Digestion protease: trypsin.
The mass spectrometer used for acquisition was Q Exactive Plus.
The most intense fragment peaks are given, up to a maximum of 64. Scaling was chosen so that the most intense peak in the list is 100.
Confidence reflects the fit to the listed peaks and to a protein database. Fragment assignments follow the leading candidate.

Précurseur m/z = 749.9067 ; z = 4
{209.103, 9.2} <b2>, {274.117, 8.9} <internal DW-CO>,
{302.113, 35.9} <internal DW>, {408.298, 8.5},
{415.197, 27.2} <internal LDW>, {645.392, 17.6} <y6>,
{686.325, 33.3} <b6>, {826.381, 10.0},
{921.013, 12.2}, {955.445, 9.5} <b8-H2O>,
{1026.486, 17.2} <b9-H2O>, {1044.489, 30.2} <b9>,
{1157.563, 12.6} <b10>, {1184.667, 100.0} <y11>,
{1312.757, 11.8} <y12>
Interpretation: AHSYQVWTALLDWLKPNSQLGIQTVK (90%)
Error: +1.9 ppm
Observed mass: 2995.598 Da
Order not shown by the fragments: A1-H2, S3-V6, W7-A9, L11-L14, P16-L20, G21-K26